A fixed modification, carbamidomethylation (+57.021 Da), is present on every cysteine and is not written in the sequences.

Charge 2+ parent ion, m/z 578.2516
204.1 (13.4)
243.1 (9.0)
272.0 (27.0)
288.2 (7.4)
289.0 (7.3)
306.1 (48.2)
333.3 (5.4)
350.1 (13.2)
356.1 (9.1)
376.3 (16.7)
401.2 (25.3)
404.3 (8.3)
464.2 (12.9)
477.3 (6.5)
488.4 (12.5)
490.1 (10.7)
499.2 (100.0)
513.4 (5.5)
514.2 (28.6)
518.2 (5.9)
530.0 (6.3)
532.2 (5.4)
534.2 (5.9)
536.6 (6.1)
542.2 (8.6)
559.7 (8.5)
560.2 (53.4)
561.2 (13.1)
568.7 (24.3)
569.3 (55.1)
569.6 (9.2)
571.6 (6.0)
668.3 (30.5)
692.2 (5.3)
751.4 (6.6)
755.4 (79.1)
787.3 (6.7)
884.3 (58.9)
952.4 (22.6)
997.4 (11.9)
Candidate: SAIESGM[+15.9949]MEGK - 98%
Elemental formula: C45H78N12O19S2
Explained intensity: 60%
Backbone bonds with an ion: 8 of 10
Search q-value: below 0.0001
Taxon: Prymnesium parvum
Peaks accounted for:
204.1 (13.4) = y2
243.1 (9.0) = ?
272.0 (27.0) = ?
288.2 (7.4) = ?
289.0 (7.3) = ?
306.1 (48.2) = y5(2+)
333.3 (5.4) = y3
350.1 (13.2) = ?
356.1 (9.1) = ?
376.3 (16.7) = ?
401.2 (25.3) = b4
404.3 (8.3) = ?
464.2 (12.9) = y4
477.3 (6.5) = ?
488.4 (12.5) = b5
490.1 (10.7) = ?
499.2 (100.0) = y9(2+)
513.4 (5.5) = ?
514.2 (28.6) = ?
518.2 (5.9) = ?
530.0 (6.3) = ?
532.2 (5.4) = ?
534.2 (5.9) = ?
536.6 (6.1) = ?
542.2 (8.6) = ?
559.7 (8.5) = ?
560.2 (53.4) = ?
561.2 (13.1) = ?
568.7 (24.3) = ?
569.3 (55.1) = prec-H2O(2+)
569.6 (9.2) = ?
571.6 (6.0) = ?
668.3 (30.5) = y6
692.2 (5.3) = b7
751.4 (6.6) = ?
755.4 (79.1) = y7
787.3 (6.7) = ?
884.3 (58.9) = y8
952.4 (22.6) = b9
997.4 (11.9) = y9

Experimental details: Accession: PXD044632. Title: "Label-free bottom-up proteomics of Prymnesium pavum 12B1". Derived from Prymnesium parvum. Recorded for this sample: strain: 12B1; material: lyophilized cell pellet; extract: tryptic peptides (urea/SDS lysate). Protease used: trypsin. Acquisition details: instrument Orbitrap Fusion, fragmentation CID. MS2 resolution: low (0.5 m/z tolerance).